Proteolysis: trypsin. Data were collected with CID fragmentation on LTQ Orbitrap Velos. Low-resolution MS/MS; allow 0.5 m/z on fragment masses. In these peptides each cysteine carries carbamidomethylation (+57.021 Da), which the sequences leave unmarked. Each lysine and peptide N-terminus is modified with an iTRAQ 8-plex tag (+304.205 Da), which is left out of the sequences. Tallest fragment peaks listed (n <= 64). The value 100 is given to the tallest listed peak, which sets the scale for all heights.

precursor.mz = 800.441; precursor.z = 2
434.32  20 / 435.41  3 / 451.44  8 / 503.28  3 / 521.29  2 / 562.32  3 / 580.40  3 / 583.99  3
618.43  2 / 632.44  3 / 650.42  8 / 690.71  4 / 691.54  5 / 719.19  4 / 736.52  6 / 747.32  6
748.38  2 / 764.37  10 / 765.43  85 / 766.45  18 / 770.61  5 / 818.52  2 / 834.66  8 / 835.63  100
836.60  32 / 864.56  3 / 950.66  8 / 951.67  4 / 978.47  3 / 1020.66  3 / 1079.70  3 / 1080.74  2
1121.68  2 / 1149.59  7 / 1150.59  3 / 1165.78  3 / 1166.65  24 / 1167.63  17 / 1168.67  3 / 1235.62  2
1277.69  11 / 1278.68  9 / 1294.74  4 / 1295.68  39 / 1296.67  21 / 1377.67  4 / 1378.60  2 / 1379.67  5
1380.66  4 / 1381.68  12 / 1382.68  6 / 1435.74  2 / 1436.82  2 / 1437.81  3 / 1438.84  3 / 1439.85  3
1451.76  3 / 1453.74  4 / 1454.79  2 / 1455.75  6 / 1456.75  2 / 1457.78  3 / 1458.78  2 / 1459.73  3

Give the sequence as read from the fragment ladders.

The precursor sits at m/z 800.441 with charge 2+, so the neutral mass is 1598.867 Da.

y series read C-terminus first; origin at water plus a proton (19.018):
y1 451.44: +432.42 = K(+304.21)
y2 580.40: +128.96 = E
y3 736.52: +156.12 = R
y4 835.63: +99.11 = V
y5 950.66: +115.03 = D
y6 1079.70: +129.04 = E
y7 1166.65: +86.95 = S
The whole peptide (MH+) lies 433.22 above the last y ion, matching E with the terminal +304.21

b ladder from the N-terminus, baseline proton = 1.007:
b1 434.32: +433.31 = E with the terminal +304.21
b2 521.29: +86.97 = S
b3 650.42: +129.13 = E
b4 765.43: +115.01 = D
b5 864.56: +99.13 = V
b6 1020.66: +156.10 = R
b7 1149.59: +128.93 = E
MH+ minus water minus the last b ion: 432.27 = K(+304.21)

Matched to ESEDVREK, 1598.873 Da calc.

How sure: very high
Labelled peaks: b(1) at 434.32, b(1) isotope at 435.41, y(1) at 451.44, b(2)-H2O at 503.28, b(2) at 521.29, y(2)-H2O at 562.32, y(2) at 580.40, y(7)++ at 583.99, b(3)-H2O at 632.44, b(3) at 650.42, y(3) at 736.52, b(4)-H2O at 747.32, b(4)-H2O isotope at 748.38, b(4) at 765.43, b(4) isotope at 766.45, y(4)-NH3 at 818.52, y(4) at 835.63, y(4) isotope at 836.60, b(5) at 864.56, y(5) at 950.66, y(5) isotope at 951.67, b(6) at 1020.66, y(6) at 1079.70, y(6) isotope at 1080.74, a(7) at 1121.68, b(7) at 1149.59, b(7) isotope at 1150.59, y(7) at 1166.65, y(7) isotope at 1167.63